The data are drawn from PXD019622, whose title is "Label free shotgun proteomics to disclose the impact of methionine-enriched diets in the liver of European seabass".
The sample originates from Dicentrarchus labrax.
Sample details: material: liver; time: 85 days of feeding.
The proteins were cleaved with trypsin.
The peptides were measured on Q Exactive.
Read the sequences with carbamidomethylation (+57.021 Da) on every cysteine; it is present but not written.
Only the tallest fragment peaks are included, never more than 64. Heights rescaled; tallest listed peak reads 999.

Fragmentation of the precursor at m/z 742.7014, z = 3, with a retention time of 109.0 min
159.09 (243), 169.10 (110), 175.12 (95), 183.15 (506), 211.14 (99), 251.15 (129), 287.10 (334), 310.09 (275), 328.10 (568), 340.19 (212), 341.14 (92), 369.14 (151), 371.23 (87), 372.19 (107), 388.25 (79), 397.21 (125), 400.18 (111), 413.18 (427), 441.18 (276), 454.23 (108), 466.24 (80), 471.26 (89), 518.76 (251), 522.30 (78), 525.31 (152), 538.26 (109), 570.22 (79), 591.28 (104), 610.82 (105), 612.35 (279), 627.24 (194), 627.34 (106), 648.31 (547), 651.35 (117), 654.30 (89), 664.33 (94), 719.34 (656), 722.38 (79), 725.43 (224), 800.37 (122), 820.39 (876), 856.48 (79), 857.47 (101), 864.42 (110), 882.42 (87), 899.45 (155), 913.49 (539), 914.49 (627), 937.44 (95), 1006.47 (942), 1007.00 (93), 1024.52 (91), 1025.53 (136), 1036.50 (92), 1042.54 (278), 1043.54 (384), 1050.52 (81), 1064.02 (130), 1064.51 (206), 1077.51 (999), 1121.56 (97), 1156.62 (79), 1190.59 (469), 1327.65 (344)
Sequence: VN(deam)GNLETAVHLAWTAGSNNTR
P(correct): 0.90
Lower-ranked matches: VNGN(deam)LETAVHLAWTAGSNNTR, probability 0.05
Localization is not certain.
Modified residues: deamidation on N2 | Elemental formula: C94H148N30O33 | Matched intensity: 50% | Bond coverage: 12 of 20 | Protein's organism: Dicentrarchus labrax | Observed mass: 2225.082 Da
Interpreted peaks, assuming the first: immonium W (159.09); y1 (175.12); int. HL (251.15); int. N(deam)GN (287.10); b4-NH3 (369.14); int. N(deam)GNL (400.18); b10²⁺ (518.76); y5 (591.28); b12²⁺ (610.82); y6 (648.31); y12²⁺ (664.33); y7 (719.34); b8 (800.37); y8 (820.39); y16²⁺ (864.42); b9-NH3 (882.42); b9 (899.45); y9 (1006.47); b10 (1036.50); y20²⁺ (1064.02); y20²⁺ M+1 (1064.51); y10 (1077.51); y11 (1190.59); y12 (1327.65)